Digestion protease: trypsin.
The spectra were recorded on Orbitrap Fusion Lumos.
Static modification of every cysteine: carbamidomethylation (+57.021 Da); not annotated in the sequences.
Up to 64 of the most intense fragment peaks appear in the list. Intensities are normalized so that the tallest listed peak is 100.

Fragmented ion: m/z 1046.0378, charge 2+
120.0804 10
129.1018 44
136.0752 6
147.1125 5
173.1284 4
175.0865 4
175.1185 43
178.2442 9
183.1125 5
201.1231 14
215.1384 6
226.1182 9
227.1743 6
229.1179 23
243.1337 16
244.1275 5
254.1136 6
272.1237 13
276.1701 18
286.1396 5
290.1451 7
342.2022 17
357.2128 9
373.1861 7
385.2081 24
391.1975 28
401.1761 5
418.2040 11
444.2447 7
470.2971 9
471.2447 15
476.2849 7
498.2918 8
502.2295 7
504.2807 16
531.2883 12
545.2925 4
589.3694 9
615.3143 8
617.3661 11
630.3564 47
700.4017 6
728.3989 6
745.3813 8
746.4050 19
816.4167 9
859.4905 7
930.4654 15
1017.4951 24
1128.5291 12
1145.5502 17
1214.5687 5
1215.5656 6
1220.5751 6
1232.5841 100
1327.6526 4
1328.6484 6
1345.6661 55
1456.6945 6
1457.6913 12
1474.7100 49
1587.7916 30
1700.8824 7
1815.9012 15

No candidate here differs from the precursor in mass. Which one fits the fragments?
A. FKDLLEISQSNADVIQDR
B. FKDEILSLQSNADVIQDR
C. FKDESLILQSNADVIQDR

Answer: A
Tally of matched b and y ions: 22 for A, 16 for B and 14 for C.

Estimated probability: 99%
Peaks accounted for: [(175.1185, "y1"), (290.1451, "y2"), (418.2040, "y3"), (531.2883, "y4"), (630.3564, "y5"), (745.3813, "y6"), (816.4167, "y7"), (930.4654, "y8"), (1017.4951, "y9"), (1145.5502, "y10"), (1232.5841, "y11"), (1345.6661, "y12"), (1474.7100, "y13"), (1587.7916, "y14"), (1700.8824, "y15"), (1815.9012, "y16"), (276.1701, "b2"), (391.1975, "b3"), (504.2807, "b4"), (617.3661, "b5"), (746.4050, "b6"), (859.4905, "b7"), (401.1761, "y3-NH3"), (1128.5291, "y10-NH3"), (1214.5687, "y11-H2O"), (1215.5656, "y11-NH3"), (1327.6526, "y12-H2O"), (1328.6484, "y12-NH3"), (1456.6945, "y13-H2O"), (1457.6913, "y13-NH3"), (373.1861, "b3-H2O"), (728.3989, "b6-H2O"), (476.2849, "a4"), (589.3694, "a5"), (173.1284, "internal-IS-CO"), (183.1125, "internal-IS-H2O"), (201.1231, "internal-IS"), (215.1384, "internal-LE-CO"), (227.1743, "internal-LL"), (229.1179, "internal-DL"), (243.1337, "internal-LE"), (244.1275, "internal-KD"), (286.1396, "internal-ADV"), (342.2022, "internal-DLL"), (357.2128, "internal-KDL"), (470.2971, "internal-KDLL"), (471.2447, "internal-DLLE"), (120.0804, "immonium F")]